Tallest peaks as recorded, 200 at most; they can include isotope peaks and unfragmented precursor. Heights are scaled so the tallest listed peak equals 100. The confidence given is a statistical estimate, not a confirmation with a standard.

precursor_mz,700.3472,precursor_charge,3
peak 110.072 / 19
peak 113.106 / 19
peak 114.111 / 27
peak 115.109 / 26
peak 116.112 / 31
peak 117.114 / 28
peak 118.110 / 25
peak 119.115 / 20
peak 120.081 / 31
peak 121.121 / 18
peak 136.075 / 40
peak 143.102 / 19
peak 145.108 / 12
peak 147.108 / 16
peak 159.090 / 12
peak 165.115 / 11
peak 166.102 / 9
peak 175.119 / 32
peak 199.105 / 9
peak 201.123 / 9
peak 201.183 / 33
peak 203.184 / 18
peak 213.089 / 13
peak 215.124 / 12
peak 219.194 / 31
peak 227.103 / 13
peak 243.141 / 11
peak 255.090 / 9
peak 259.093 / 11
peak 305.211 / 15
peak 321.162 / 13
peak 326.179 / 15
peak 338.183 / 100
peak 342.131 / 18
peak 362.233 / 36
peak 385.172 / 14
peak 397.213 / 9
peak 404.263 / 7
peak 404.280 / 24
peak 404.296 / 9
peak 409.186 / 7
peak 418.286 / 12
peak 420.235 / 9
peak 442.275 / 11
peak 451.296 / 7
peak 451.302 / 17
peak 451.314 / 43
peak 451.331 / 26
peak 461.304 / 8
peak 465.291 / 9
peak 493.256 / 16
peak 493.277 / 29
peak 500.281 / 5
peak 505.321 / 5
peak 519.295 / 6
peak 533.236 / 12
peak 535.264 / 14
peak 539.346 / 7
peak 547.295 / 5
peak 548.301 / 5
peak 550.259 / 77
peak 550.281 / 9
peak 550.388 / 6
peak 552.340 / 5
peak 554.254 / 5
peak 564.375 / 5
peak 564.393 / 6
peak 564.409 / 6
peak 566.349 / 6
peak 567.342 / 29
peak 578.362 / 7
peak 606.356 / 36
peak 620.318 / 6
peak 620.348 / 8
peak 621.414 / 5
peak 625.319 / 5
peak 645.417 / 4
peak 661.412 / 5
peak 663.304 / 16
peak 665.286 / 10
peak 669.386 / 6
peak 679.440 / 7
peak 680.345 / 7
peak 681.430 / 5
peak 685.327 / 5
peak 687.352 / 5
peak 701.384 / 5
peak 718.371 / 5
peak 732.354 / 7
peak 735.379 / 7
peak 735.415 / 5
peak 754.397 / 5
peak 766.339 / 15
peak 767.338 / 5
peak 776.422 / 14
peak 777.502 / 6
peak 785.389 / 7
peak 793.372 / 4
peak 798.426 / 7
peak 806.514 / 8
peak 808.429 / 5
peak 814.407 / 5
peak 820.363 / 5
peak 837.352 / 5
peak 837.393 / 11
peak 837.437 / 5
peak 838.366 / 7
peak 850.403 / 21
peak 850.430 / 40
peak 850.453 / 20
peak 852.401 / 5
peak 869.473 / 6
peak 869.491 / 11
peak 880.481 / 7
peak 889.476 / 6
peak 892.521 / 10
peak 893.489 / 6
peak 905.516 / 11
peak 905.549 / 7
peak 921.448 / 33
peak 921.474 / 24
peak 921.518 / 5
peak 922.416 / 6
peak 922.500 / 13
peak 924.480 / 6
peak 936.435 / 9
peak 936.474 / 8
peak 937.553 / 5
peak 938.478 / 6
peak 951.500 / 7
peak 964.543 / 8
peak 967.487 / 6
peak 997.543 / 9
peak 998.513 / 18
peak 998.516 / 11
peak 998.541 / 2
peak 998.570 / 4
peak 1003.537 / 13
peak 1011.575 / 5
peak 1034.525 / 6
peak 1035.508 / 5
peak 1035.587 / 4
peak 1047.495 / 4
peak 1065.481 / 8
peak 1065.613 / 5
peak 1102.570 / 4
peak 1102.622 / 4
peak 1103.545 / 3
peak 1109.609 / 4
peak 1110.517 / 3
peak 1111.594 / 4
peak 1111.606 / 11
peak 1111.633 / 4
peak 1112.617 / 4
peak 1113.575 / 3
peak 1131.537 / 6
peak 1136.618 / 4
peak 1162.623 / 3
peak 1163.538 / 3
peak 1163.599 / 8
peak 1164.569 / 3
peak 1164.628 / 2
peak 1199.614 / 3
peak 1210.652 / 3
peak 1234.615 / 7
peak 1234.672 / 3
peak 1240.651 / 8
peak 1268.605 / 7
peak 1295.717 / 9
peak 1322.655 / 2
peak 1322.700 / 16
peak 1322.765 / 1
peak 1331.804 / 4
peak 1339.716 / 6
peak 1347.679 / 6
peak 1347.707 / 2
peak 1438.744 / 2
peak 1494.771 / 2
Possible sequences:
#1 (itraq8)-GMIEDALEVATDPDYR, firm
PTMs: an iTRAQ 8-plex tag on the N-terminus; Elemental formula: C83[13C]7H143N22[15N]O32S; Precursor mass error: +0.1 ppm; Share of listed intensity explained: 35%; Bonds covered: 13 of 15
What each peak is:
ion	m/z
tag reporter	113.106
tag reporter	114.111
tag reporter	115.109
tag reporter	116.112
tag reporter	117.114
tag reporter	118.110
tag reporter	119.115
tag reporter	121.121
imm(Y)	136.075
y1	175.119
cleaved tag	305.211
y2	338.183
b1	362.233
internal ATDP	385.172
b2	493.277
y9++	533.236
y4	550.259
a3	578.362
b3	606.356
y5	665.286
b4	735.415
y6	766.339
y6 isotope	767.338
y7-NH3	820.363
b5	850.430
b6	921.474
y8	936.435
y9	1065.481
b8	1163.599

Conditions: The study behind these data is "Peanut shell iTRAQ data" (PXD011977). Species of origin: Arachis hypogaea. Sample details: run type: fraction series; material: shell; extract: high-pH reversed-phase peptide fraction; itraq channels: mixed treatment conditions. The peptides come from proteins digested with trypsin. MS/MS acquired on TripleTOF 5600.